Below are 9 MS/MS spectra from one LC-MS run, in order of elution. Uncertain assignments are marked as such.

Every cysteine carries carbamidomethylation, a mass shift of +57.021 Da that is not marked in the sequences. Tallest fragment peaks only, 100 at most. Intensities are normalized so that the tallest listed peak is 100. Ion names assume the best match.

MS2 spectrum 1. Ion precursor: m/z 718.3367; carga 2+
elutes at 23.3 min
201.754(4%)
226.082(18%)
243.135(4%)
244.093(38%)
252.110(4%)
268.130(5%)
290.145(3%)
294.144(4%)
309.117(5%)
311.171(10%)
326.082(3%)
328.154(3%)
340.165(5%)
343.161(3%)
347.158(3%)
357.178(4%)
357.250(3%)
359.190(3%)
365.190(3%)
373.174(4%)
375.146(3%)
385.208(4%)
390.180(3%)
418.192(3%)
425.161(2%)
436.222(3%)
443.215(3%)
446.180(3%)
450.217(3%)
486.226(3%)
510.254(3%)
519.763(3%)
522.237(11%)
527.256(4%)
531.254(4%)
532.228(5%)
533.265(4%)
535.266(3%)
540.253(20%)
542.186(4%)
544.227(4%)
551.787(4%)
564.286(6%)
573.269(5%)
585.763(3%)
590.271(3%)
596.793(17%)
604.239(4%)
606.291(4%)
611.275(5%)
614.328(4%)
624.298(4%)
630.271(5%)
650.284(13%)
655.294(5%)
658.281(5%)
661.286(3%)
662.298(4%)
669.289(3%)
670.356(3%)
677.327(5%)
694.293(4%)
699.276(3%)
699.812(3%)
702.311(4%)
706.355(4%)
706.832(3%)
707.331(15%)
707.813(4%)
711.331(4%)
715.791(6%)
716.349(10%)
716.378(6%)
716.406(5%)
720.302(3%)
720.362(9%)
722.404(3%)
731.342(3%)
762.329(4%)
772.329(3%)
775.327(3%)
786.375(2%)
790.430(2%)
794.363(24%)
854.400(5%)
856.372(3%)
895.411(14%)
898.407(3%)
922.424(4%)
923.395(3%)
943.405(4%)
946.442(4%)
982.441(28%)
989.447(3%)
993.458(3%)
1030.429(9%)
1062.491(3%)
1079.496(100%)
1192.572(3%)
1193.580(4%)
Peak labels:
290.145  y2 +DR
707.331  y7
794.363  y8 +S
895.411  y9 +T
982.441  y10 +S
1079.496  y11 +P
540.253  y11^2+
1192.572  y12 +L
596.793  y12^2+
244.093  b2 +EN
357.178  b3 +L
226.082  b2-H2O
436.222  b4-H2O
624.298  b6-H2O
711.331  b7-H2O
856.372  b9-NH3
943.405  b10-NH3
1030.429  b11-NH3
373.174  PSTS internal
1193.580  y12 13C
Proposed sequence: ENLPSTSGSSSVDR
Probability correct: 99%
PTMs: none; Chemical formula: C56H94N18O26; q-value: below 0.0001

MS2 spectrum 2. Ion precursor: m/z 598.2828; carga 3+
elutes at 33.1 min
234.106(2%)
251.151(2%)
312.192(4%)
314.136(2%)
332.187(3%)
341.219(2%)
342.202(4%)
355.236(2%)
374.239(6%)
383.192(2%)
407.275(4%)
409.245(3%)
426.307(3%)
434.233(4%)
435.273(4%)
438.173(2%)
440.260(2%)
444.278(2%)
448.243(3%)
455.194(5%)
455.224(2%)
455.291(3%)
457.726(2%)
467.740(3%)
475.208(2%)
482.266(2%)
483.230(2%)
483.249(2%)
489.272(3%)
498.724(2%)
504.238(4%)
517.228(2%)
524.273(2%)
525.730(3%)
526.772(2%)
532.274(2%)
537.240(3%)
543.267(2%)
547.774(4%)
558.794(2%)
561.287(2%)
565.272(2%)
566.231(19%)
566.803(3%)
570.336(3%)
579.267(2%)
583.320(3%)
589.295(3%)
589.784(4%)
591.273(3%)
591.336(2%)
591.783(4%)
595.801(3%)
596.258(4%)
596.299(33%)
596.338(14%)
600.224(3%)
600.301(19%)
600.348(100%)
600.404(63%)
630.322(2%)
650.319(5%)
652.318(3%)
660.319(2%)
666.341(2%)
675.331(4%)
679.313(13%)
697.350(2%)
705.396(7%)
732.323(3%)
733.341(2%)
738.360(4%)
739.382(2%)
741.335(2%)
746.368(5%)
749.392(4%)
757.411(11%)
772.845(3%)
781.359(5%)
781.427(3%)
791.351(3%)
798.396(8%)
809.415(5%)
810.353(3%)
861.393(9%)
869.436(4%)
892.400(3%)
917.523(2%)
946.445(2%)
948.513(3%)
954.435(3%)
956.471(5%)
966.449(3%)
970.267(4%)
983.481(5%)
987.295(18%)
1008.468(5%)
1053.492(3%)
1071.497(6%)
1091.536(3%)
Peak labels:
482.266  y4
596.299  y5 +N
697.350  y6 +T
798.396  y7 +T
869.436  y8 +A
983.481  y9 +N
438.173  b4
566.231  b5 +Q
679.313  b6 +I
810.353  b7 +M
579.267  y5-NH3
781.359  y7-NH3
966.449  y9-NH3
483.230  y9-H2O^2+
Proposed sequence: DHGQQIMNATTNFTSK
Probability correct: 99%
PTMs: none; Chemical formula: C74H117N23O27S; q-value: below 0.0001
Probable co-eluting peptide: NAFDAGEDGLGK, 2+, precursor 597.28. Ions: y4 374.239, y7 675.331, y8 746.368, y9 861.393, y10 1008.468

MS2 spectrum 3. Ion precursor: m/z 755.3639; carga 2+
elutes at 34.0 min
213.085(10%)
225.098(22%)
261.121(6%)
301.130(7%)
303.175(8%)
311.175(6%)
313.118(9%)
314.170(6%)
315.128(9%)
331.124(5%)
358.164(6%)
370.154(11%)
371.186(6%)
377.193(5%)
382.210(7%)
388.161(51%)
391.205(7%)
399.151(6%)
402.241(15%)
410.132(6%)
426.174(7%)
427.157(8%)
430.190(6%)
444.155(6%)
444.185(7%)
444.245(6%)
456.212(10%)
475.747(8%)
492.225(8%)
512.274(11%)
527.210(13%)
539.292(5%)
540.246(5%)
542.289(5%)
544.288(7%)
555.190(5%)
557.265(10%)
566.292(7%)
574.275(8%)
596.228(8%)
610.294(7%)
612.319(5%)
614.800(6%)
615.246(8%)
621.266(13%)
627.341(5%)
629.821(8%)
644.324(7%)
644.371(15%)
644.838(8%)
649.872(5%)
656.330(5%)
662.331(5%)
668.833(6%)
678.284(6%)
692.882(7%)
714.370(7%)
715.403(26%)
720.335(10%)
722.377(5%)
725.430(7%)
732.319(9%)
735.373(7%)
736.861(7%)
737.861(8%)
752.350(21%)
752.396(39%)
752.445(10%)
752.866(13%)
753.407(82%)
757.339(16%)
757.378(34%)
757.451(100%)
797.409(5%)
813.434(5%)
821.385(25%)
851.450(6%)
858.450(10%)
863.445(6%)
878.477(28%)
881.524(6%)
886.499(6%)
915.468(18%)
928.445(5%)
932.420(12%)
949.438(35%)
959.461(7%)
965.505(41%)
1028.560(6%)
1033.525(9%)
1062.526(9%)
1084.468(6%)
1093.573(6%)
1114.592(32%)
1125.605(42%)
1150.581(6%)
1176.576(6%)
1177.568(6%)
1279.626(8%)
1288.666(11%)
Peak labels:
303.175  y2 +QR
402.241  y3 +V
644.371  y5 +EI
715.403  y6 +A
878.477  y7 +Y
965.505  y8 +S
1093.573  y9 +Q
1150.581  y10 +G
1279.626  y11 +E
627.341  y5-NH3
213.085  b2-H2O
399.151  b4-H2O
527.210  b5-H2O
Proposed sequence: ETEGQSYAEIVQR
Probability correct: 90%
PTMs: none; Chemical formula: C63H100N18O25; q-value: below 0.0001

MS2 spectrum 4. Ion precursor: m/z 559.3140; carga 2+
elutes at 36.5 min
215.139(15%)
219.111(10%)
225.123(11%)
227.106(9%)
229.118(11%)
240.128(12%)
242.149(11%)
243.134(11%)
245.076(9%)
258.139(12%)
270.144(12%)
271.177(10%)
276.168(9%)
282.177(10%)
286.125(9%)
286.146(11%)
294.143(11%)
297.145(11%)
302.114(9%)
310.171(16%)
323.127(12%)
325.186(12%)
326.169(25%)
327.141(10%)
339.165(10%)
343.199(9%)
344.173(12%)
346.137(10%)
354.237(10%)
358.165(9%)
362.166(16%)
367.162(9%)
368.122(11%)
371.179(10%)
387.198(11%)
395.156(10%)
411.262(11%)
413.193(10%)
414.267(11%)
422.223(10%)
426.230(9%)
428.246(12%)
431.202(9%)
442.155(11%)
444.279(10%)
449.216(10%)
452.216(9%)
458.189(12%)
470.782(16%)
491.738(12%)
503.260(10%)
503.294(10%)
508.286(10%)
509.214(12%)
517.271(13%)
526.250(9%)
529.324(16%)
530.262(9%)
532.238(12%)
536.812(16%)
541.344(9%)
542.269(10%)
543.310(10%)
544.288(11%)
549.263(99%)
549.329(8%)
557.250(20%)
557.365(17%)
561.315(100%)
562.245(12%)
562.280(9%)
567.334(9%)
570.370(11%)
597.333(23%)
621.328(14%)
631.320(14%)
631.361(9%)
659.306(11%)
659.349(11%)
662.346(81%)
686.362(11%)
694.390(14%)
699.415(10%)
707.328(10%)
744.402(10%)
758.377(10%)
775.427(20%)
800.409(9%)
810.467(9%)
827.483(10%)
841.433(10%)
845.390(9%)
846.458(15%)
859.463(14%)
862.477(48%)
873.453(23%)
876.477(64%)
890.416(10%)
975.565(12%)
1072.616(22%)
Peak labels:
276.168  y2 +TR
549.263  y5 +GSE
662.346  y6 +L
775.427  y7 +L
876.477  y8 +T
242.149  b2 +QL
343.199  b3 +T
387.198  y3-H2O
532.238  y5-NH3
859.463  y8-NH3
225.123  b2-NH3
325.186  b3-H2O
326.169  b3-NH3
Proposed sequence: QLTLLGSETR
Probability correct: 99%
PTMs: none; Chemical formula: C47H84N14O17; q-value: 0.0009

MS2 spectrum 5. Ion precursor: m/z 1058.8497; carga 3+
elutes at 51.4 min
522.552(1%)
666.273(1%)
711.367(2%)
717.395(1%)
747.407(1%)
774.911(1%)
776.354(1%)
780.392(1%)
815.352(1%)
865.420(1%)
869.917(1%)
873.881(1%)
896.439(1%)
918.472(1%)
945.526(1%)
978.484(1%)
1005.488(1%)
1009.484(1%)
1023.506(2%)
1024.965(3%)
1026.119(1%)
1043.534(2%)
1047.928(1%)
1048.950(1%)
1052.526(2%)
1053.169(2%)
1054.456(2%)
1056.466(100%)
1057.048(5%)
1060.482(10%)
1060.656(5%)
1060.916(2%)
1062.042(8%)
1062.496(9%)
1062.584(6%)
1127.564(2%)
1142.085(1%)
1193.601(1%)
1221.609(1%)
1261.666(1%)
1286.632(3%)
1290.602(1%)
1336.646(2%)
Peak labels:
978.484  y17^2+
1336.646  y24^2+
1053.169  parent-NH3^3+
Proposed sequence: FQNITADQATEYLSDKDFGESIVRPSSR
Probability correct: 60%
Could also be: other [40%]

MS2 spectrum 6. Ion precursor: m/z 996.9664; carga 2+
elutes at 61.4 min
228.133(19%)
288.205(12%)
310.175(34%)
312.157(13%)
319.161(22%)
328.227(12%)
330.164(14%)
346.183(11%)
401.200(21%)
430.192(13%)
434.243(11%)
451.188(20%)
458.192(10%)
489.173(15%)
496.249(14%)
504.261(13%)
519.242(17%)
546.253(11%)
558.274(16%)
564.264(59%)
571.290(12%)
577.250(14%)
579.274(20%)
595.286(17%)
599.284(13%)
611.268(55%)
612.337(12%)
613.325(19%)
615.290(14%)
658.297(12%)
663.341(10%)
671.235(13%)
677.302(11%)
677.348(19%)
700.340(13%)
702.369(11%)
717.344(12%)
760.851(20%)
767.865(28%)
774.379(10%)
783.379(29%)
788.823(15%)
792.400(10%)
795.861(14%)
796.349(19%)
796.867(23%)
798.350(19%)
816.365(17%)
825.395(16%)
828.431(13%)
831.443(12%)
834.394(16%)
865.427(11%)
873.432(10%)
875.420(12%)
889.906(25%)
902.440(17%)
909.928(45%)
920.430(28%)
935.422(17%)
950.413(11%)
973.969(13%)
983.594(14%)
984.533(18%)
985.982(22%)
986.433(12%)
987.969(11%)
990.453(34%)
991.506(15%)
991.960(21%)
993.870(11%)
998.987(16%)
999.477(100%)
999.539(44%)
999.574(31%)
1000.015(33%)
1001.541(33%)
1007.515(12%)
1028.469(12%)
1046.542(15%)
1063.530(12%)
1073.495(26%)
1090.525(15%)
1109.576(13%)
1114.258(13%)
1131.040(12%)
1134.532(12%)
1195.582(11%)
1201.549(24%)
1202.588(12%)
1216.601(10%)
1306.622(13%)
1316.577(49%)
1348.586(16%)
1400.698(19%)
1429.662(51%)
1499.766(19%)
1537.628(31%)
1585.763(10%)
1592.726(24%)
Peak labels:
319.161  y3 +GDK
611.268  y5 +YE
1073.495  y8 +YLW
1201.549  y9 +Q
1316.577  y10 +D
1429.662  y11 +L
1592.726  y12 +Y
796.867  y12^2+
889.906  y14^2+ +DA
330.164  b3 +ITD
401.200  b4 +A
564.264  b5 +Y
677.348  b6 +L
920.430  b8 +DQ
430.192  y4-H2O
312.157  b3-H2O
546.253  b5-H2O
987.969  parent-H2O^2+
Proposed sequence: ITDAYLDQYLWYEGDK
Probability correct: 99%
PTMs: none; Chemical formula: C93H129N19O30; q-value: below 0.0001

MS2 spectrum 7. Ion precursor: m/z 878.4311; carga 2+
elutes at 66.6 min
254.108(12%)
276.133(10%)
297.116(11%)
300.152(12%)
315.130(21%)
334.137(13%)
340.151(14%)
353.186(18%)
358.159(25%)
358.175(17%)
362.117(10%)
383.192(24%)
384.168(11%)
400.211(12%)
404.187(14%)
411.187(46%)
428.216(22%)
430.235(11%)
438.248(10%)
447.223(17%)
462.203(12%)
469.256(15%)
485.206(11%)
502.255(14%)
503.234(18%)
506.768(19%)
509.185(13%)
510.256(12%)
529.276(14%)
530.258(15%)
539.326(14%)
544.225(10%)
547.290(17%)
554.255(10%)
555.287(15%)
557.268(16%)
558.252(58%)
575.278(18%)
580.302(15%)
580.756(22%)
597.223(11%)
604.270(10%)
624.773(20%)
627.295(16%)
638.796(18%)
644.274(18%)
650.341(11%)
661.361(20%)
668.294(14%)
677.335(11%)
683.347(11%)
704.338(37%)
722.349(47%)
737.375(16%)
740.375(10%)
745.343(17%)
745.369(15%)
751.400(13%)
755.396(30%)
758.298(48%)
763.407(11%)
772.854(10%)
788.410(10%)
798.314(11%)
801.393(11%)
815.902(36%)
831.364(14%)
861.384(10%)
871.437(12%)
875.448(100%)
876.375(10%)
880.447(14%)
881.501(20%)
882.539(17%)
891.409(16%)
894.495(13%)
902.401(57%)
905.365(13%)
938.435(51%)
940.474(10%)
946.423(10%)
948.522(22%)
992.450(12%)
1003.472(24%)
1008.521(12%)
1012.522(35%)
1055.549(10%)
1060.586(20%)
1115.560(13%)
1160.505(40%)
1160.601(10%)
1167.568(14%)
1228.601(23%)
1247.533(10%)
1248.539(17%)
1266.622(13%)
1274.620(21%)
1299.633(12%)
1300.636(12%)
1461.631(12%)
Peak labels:
668.294  y5
831.364  y6 +Y
902.401  y7 +A
1228.601  y10 +NLV
1299.633  y11 +A
358.159  b3 +EDL
755.396  b7
340.151  b3-H2O
510.256  b5-H2O
737.375  b7-H2O
1300.636  y11 13C
Proposed sequence: EDLVANLVAYYNSER
Probability correct: 90%
PTMs: none; Chemical formula: C77H118N20O27; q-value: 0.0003

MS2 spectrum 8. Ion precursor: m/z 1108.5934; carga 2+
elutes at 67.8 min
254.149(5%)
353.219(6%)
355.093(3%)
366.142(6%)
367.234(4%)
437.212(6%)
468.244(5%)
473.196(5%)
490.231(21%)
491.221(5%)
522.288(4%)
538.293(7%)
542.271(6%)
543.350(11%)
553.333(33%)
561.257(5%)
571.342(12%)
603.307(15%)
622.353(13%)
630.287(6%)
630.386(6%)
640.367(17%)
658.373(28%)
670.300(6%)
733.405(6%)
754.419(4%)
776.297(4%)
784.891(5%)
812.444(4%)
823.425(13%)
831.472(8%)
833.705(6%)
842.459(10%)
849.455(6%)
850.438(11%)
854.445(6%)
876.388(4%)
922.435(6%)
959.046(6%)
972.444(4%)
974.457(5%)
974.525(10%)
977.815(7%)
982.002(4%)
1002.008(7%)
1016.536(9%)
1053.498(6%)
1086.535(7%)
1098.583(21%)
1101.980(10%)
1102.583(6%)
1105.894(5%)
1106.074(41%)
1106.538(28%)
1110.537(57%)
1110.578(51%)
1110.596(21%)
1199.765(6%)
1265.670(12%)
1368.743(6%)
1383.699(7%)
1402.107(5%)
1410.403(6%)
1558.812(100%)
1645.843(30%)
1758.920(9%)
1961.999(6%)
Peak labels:
490.231  y4
603.307  y5 +L
849.455  y7 +FV
1558.812  y14
1645.843  y15 +S
823.425  y15^2+
1758.920  y16 +L
1016.536  y19^2+ +SVS
571.342  b6
658.373  b7 +S
842.459  b9 +PS
473.196  y4-NH3
254.149  b3-H2O
353.219  b4-H2O
553.333  b6-H2O
640.367  b7-H2O
543.350  a6
630.386  a7
Proposed sequence: LASVSLSPSPVESIFVLGEER
Probability correct: 90%
PTMs: none; Chemical formula: C99H162N24O33; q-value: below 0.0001

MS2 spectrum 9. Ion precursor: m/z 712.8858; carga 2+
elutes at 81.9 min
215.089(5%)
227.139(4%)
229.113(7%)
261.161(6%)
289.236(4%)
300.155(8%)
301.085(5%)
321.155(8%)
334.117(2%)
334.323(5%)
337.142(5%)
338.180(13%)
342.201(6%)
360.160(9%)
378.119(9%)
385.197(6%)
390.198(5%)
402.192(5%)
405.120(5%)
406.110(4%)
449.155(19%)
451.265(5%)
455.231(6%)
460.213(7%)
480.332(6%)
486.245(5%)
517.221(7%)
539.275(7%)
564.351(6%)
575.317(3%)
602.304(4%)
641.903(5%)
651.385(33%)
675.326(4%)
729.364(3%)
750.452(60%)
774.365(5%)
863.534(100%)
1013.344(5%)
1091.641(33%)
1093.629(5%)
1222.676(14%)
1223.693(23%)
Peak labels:
338.180  y2 +YR
451.265  y3 +I
564.351  y4 +L
651.385  y5 +S
750.452  y6 +V
863.534  y7 +L
1091.641  y9 +DI
1222.676  y10 +M
449.155  b4
675.326  b6 +IL
321.155  y2-NH3
342.201  DIL internal
360.160  MDI internal
Proposed sequence: AMMDILVSLIYR
Probability correct: 99%
PTMs: none; Chemical formula: C64H109N15O17S2; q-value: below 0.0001

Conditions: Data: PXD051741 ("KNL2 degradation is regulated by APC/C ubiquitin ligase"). In terms of species, the sample is from Arabidopsis thaliana. The sample: extract: IgG bead affinity purification, in-gel tryptic digest. Protease used: trypsin. Acquisition was done on maXis.